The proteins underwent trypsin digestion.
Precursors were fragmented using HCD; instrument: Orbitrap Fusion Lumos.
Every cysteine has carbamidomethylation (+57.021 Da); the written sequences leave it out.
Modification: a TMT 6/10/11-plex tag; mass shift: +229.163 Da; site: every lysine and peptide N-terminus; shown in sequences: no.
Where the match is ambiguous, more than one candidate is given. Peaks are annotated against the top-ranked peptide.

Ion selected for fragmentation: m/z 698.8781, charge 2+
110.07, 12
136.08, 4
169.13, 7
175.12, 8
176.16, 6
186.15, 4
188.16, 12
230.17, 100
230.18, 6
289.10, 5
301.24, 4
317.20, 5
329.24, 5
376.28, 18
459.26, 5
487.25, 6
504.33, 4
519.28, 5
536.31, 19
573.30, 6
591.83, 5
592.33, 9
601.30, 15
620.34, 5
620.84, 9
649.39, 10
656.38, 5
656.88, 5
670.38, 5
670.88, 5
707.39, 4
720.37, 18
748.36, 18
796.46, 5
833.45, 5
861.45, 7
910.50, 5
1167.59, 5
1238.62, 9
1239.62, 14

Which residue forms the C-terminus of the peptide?
Lysine, i.e. K.

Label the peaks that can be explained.
230.17: cleaved tag
376.28: y(1)
459.26: a(2)
487.25: b(2)
519.28: y(2)-NH3
536.31: y(2)
573.30: a(3)
601.30: b(3)
649.39: y(3)
720.37: a(4)
748.36: b(4)
796.46: y(4)
833.45: a(5)
861.45: b(5)
910.50: y(5)

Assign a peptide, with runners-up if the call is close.
PCNFICK
Conf.: 99%
Runners-up: none in contention

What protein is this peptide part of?
Fibrillin-1 (FBN1, Q9TV36), residues 2454 to 2460; the same sequence is also encoded elsewhere (other genes: 23).

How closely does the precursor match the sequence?
Since the calculated m/z is 698.8777, the error works out to +0.6 ppm.

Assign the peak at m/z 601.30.
Ion b(3) is the peak at m/z 601.30: the first 3 residues (PCN), charge 1+.

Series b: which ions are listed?
b2, b3, b4 and b5.